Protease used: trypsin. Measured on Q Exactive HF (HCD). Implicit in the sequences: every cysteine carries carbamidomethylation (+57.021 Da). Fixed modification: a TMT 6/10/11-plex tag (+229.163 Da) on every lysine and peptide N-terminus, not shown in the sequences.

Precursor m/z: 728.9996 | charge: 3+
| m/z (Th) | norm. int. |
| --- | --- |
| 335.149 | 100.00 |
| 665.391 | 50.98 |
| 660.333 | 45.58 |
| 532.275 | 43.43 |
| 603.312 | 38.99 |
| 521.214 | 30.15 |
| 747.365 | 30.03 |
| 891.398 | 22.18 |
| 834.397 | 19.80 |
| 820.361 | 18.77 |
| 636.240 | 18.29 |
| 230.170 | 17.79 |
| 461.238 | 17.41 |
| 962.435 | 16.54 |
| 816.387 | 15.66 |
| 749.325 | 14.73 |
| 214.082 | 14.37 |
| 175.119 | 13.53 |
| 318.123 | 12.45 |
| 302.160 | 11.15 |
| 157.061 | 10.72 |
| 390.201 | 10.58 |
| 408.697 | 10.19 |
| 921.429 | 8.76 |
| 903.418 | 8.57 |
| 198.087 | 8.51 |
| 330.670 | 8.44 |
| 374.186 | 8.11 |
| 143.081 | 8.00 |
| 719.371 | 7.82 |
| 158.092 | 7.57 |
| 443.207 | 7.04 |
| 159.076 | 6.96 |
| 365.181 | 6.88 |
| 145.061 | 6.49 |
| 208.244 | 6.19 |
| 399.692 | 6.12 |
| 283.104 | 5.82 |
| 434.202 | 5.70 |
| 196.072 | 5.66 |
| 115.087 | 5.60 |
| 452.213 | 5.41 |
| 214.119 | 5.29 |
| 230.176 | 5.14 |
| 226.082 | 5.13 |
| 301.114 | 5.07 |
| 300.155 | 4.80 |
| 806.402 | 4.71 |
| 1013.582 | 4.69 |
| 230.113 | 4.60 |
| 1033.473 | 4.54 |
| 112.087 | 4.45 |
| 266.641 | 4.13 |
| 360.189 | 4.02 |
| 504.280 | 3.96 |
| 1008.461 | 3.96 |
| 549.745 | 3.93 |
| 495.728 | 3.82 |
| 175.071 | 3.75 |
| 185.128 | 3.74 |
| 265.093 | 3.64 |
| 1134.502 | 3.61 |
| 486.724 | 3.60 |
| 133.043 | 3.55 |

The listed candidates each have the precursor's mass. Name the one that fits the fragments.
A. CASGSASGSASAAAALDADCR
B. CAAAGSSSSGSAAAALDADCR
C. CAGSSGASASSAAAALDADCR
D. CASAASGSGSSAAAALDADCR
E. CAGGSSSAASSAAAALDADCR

Option B: CAAAGSSSSGSAAAALDADCR. Tally of matched b and y ions: 11 for A, 18 for B, 11 for C, 13 for D and 11 for E.

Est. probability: 99%
Peak labels: 175.119 [y1] | 335.149 [y2] | 521.214 [y4] | 636.240 [y5] | 749.325 [y6] | 820.361 [y7] | 891.398 [y8] | 962.435 [y9] | 1033.473 [y10] | 390.201 [b1] | 461.238 [b2] | 532.275 [b3] | 603.312 [b4] | 660.333 [b5] | 747.365 [b6] | 834.397 [b7] | 921.429 [b8] | 1008.461 [b9] | 158.092 [y1-NH3] | 318.123 [y2-NH3] | 816.387 [b7-H2O] | 903.418 [b8-H2O] | 1134.502 [b11-H2O] | 504.280 [a3] | 719.371 [a6] | 806.402 [a7] | 115.087 [int AA-CO] | 143.081 [int AA] | 145.061 [int GS] | 157.061 [int SS-H2O] | 159.076 [int SA] | 175.071 [int SS] | 185.128 [int AL] | 214.119 [int AAA] | 230.113 [int SAA] | 300.155 [int ALD] | 112.087 [Imm-R-NH3] | 133.043 [Imm-C(cam)] | 230.170 [tag ion]